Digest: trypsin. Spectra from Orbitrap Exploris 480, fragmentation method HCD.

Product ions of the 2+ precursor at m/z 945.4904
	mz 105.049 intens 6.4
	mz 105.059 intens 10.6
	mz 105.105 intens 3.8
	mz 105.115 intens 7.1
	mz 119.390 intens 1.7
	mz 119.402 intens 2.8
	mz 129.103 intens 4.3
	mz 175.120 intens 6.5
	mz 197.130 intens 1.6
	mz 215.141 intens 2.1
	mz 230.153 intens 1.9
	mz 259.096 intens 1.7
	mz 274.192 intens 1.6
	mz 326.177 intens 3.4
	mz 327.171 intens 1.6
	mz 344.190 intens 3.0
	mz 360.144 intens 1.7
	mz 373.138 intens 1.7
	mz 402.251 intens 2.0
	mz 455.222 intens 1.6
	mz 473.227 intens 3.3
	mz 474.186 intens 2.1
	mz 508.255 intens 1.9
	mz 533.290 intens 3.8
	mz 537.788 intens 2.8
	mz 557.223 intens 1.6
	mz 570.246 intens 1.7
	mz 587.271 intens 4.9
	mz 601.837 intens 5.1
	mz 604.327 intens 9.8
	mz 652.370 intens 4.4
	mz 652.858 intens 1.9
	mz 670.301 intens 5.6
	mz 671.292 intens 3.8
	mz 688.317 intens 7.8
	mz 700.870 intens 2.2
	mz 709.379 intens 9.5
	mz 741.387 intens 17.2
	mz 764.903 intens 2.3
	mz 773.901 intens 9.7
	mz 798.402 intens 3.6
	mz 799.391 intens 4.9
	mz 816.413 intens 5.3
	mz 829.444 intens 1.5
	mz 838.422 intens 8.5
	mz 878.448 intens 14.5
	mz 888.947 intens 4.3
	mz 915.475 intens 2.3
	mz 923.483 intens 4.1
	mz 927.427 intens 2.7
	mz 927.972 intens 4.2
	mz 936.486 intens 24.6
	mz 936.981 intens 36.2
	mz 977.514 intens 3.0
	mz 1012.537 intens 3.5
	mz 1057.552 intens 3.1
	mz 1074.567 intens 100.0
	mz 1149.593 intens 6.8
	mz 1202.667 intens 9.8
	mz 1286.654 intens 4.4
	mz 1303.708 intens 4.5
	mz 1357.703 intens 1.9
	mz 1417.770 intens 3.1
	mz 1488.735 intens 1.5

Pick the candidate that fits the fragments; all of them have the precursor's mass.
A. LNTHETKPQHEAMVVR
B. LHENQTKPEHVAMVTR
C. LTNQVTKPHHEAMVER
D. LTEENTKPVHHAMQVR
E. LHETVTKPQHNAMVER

D
b and y ions that find a matching peak: 3 for A, 2 for B, 4 for C, 28 for D and 2 for E.

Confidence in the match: firm, 99%
Ions assigned: {"y1": 175.120, "b2-H2O": 197.130, "b2": 215.141, "internal TK": 230.153, "internal EE": 259.096, "y2": 274.192, "b3-H2O": 326.177, "internal TEE": 360.144, "internal EEN": 373.138, "y3": 402.251, "b4-H2O": 455.222, "b4": 473.227, "internal TEEN": 474.186, "y4": 533.290, "y9++": 537.788, "b5-NH3": 570.246, "b5": 587.271, "y10++": 601.837, "y5": 604.327, "b6-H2O": 670.301, "b6-NH3": 671.292, "b6": 688.317, "y12-NH3++": 700.870, "y12++": 709.379, "y6": 741.387, "y13-H2O++": 764.903, "y13++": 773.901, "b7-H2O": 798.402, "b7-NH3": 799.391, "b7": 816.413, "y14++": 838.422, "y7": 878.448, "y15++": 888.947, "precursor-H2O++": 936.486, "precursor-NH3++": 936.981, "y8": 977.514, "b9": 1012.537, "y9-NH3": 1057.552, "y9": 1074.567, "b10": 1149.593, "y10": 1202.667, "b11": 1286.654, "y11": 1303.708, "b12": 1357.703, "y12": 1417.770, "b13": 1488.735}